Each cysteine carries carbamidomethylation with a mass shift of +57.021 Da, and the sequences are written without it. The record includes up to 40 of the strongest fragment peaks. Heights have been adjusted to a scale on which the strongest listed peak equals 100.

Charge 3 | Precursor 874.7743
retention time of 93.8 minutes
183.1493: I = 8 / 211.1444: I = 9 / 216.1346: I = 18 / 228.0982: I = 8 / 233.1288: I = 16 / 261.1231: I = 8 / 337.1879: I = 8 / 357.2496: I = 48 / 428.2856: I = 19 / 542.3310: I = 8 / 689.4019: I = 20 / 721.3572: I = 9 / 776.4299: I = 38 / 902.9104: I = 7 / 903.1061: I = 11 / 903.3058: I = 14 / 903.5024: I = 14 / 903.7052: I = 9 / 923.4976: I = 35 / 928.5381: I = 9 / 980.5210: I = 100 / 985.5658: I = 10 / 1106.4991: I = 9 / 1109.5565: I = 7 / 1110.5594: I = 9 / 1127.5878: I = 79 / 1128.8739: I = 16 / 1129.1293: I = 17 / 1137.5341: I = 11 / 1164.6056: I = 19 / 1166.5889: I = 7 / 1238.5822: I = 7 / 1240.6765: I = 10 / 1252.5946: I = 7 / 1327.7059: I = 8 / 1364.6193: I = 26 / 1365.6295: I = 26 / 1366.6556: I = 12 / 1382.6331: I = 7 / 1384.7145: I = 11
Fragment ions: 357.2496 is y3; 428.2856 is y4; 542.3310 is y5; 689.4019 is y6; 776.4299 is y7; 923.4976 is y8; 980.5210 is y9; 1127.5878 is y10; 1240.6765 is y11; 1327.7059 is y12; 1384.7145 is y13; 1137.5341 is b11; 1238.5822 is b12; 1382.6331 is b14; 1110.5594 is y10-NH3; 1364.6193 is b14-H2O; 183.1493 is PL-CO internal; 211.1444 is PL internal; 1365.6295 is b14-H2O isotope
Rank 1: (carb)-SKPFAFGNSSATGSLFGFSFNAPLK (99%)
Mods: carbamylation on the N-terminus
Molecular formula: C122H176N30O35
Precursor mass error: +3.7 ppm
Matched intensity: 67%
Precursor neutral mass: 2621.301 Da
Order taken from the database: S1-A11, P23-K25

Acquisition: The sample analysed here came from Homo sapiens. Experimental condition: strain: U2OS; treatment: untreated; time: 0 h; extract: His10-SUMO-2 conjugate purification (denaturing). Proteins were subjected to digestion with trypsin. Fragmentation by HCD.